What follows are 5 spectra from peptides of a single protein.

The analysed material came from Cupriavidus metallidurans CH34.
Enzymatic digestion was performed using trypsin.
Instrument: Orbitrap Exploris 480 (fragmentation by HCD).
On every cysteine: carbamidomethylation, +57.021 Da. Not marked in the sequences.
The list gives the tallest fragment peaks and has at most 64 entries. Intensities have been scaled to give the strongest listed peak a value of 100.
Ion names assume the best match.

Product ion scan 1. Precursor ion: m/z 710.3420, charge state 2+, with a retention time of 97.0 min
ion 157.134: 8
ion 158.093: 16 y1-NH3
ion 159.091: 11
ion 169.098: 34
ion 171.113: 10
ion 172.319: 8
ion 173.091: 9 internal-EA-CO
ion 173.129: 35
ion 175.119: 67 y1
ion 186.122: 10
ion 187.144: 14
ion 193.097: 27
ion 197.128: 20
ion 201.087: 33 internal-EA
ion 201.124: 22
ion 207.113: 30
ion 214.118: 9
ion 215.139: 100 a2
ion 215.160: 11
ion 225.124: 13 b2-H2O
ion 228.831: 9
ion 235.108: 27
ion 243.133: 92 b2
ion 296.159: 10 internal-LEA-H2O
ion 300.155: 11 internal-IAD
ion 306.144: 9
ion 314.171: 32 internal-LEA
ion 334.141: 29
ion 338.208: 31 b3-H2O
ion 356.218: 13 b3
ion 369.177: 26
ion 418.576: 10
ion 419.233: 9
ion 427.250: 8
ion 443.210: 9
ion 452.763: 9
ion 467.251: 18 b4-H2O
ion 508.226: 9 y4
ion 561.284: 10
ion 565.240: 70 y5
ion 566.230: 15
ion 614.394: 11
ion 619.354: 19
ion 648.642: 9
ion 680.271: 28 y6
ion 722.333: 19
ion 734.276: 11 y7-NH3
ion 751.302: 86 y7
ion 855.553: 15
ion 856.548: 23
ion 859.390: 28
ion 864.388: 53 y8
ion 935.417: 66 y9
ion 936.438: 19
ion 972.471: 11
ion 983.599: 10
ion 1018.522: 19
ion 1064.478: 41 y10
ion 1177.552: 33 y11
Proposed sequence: EILEAIADGMSDR
Match confidence: 99%

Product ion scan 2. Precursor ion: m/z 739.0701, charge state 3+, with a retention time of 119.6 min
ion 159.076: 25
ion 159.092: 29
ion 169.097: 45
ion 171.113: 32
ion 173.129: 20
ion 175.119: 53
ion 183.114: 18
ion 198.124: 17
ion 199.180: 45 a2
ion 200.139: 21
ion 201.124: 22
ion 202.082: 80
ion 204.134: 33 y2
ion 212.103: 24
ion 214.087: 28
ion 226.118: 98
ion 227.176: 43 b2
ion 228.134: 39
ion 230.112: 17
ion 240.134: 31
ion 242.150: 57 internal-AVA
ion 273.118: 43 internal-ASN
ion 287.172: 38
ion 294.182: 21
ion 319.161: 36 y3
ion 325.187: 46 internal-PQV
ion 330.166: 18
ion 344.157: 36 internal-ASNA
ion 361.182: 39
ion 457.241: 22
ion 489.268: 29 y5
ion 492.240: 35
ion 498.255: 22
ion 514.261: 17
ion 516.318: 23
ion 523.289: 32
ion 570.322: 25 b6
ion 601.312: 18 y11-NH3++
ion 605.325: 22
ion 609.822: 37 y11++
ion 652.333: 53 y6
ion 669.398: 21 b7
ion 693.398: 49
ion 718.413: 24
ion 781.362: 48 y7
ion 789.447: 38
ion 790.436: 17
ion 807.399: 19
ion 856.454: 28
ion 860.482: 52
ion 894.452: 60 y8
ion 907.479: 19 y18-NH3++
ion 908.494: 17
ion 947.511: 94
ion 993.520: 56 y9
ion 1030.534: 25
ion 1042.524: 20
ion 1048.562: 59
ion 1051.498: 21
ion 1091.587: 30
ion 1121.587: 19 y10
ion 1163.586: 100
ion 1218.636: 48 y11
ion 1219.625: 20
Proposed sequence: LLASNAVAVSAPQVIEYGIDGK
Match confidence: 99%

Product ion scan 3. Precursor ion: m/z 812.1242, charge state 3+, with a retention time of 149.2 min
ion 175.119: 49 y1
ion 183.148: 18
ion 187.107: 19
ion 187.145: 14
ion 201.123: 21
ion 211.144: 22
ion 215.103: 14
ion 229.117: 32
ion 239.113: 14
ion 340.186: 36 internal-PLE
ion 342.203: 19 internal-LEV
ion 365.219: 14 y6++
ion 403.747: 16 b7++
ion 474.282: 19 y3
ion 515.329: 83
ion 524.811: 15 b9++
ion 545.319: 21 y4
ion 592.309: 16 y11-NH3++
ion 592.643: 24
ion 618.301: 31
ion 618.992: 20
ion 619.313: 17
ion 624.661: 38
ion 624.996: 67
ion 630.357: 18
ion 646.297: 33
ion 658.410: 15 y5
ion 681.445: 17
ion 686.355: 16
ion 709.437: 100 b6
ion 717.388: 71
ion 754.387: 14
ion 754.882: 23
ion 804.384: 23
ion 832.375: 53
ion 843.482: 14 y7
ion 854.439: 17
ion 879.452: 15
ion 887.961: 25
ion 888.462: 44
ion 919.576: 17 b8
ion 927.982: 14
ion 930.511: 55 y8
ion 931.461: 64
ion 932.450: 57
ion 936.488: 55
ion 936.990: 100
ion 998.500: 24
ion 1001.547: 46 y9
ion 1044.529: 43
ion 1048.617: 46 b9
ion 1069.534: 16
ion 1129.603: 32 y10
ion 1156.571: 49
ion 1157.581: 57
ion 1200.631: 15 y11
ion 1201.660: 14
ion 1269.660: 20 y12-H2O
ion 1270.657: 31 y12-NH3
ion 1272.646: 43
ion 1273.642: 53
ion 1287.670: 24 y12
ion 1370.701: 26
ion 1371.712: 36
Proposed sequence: TRQPLLPLEVSAQASNALAWLR
Match confidence: 99%

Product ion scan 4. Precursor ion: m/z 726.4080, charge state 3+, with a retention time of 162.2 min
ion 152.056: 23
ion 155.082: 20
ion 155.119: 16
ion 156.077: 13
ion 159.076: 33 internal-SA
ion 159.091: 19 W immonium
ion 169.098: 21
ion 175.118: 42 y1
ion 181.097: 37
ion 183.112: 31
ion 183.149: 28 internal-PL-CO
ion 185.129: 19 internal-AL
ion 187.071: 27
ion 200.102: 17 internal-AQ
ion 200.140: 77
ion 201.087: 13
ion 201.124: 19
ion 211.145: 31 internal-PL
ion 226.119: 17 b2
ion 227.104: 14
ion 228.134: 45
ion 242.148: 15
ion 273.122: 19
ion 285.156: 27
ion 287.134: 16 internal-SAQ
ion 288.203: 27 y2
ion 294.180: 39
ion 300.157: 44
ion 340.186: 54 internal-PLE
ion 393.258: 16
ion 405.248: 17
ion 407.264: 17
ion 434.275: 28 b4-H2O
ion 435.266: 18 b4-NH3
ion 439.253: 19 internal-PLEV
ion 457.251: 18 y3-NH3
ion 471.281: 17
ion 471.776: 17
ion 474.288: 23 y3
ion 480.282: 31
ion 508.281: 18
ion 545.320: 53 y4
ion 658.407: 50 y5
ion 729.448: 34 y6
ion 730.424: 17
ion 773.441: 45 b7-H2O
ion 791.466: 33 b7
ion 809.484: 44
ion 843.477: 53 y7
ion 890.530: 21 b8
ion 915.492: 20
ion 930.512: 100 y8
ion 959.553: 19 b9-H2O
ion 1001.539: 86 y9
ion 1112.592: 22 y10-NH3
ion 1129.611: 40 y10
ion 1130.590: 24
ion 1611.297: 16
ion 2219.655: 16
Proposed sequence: QPLLPLEVSAQASNALAWLR
Match confidence: 99%

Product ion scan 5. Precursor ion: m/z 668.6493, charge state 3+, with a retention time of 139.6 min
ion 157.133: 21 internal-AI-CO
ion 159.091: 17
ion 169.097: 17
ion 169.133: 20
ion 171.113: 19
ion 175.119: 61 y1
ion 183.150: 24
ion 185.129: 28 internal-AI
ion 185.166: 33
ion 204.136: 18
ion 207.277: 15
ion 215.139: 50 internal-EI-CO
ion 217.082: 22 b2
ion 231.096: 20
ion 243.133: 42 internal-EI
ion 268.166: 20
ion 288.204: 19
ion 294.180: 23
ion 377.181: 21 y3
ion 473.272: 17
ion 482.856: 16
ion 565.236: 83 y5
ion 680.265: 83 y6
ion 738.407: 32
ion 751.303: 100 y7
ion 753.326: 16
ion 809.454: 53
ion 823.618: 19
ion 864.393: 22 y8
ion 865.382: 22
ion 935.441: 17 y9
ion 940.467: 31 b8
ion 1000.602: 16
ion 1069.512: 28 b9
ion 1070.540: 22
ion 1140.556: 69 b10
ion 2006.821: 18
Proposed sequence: SEDPREILEAIADGMSDR
Match confidence: 99%

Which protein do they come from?
UDP-N-acetylmuramoyl-L-alanyl-D-glutamate--2,6-diaminopimelate ligase (murE, Q1LIM1).

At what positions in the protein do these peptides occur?
TRQPLLPLEVSAQASNALAWLR (2-23), QPLLPLEVSAQASNALAWLR (4-23), LLASNAVAVSAPQVIEYGIDGK (256-277), SEDPREILEAIADGMSDR (435-452), EILEAIADGMSDR (440-452).

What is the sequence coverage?
62 of 515 residues, which is 12%.